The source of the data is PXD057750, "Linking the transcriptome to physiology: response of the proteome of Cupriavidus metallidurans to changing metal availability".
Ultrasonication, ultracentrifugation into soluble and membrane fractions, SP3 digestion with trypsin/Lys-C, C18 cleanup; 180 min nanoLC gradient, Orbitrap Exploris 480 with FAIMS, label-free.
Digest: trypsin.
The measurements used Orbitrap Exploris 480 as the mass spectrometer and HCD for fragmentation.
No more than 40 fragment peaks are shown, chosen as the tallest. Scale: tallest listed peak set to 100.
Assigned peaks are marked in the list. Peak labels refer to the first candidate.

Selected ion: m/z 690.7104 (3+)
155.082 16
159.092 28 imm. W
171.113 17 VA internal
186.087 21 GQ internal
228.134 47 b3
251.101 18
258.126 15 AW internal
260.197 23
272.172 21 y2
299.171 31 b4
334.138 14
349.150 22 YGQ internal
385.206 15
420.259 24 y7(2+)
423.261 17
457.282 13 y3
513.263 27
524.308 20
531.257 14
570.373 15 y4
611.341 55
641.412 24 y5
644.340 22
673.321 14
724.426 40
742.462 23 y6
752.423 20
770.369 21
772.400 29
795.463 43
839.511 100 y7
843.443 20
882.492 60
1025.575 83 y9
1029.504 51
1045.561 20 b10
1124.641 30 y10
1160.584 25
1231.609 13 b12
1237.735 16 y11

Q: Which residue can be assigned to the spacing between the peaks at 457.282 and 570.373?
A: It works out to 113.091, which fits leucine or isoleucine (L/I) (residue mass 113.084).

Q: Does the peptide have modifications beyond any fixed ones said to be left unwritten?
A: Yes, the peptide is modified: carbamidomethylation on K17.

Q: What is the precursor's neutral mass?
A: The expression (m/z − 1.00728) × 3 evaluates to 2069.109 Da.

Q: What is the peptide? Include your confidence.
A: AGVAWYGQLVGEPTALK[Carbamidomethyl]PR [90%]

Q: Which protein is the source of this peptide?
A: Carboxymethylenebutenolidase (Dienelactone hydrolase) (Rmet_2622, Q1LK27), residues 184 to 202.